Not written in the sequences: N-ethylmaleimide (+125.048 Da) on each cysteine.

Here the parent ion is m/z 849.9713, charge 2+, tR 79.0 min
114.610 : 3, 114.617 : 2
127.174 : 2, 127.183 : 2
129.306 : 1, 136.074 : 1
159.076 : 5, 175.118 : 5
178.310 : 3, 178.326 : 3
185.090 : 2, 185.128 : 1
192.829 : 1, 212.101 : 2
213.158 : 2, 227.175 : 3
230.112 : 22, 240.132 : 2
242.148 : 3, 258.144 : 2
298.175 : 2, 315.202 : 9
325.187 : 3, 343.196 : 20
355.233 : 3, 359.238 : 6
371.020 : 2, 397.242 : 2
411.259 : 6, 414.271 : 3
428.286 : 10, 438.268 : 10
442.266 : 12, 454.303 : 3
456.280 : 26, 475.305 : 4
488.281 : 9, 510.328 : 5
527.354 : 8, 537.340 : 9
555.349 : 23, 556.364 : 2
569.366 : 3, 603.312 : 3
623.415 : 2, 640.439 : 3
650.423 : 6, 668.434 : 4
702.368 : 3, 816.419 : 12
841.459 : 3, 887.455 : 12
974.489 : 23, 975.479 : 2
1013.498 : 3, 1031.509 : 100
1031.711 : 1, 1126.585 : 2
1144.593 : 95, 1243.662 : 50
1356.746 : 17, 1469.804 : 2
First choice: TGALLVLGSANVDEALR
ID confidence: very high
Not ruled out: -
Mods: none | Chemical formula: C73H127N21O25 | Precursor mass error: -1.9 ppm | Explained intensity: 87% | Measured neutral mass: 1697.928 Da | Order not fixed by the main ion series: T1-G2, N11-V12, A15-L16
What each peak is: 175.118 [y1], 359.238 [y3], 488.281 [y4], 603.312 [y5], 816.419 [y7], 887.455 [y8], 974.489 [y9], 1031.509 [y10], 1144.593 [y11], 1243.662 [y12], 1356.746 [y13], 159.076 [b2], 230.112 [b3], 343.196 [b4], 456.280 [b5], 555.349 [b6], 668.434 [b7], 1013.498 [y10-H2O], 1126.585 [y11-H2O], 212.101 [b3-H2O], 325.187 [b4-H2O], 438.268 [b5-H2O], 537.340 [b6-H2O], 650.423 [b7-H2O], 315.202 [a4], 428.286 [a5], 527.354 [a6], 640.439 [a7], 841.459 [prec-NH3++], 185.128 [int AL], 213.158 [int LV], 227.175 [int LL], 240.132 [int LGS-H2O], 242.148 [int GAL], 258.144 [int LGS], 355.233 [int GALL]

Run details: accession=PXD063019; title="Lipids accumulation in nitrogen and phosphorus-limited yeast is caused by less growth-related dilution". The study covers Yarrowia lipolytica and Rhodotorula toruloides. Experimental condition: strain: IFO0880; material: cells; method: label-free data-dependent acquisition, Orbitrap Fusion Lumos. Digest: trypsin. Ions fragmented via HCD.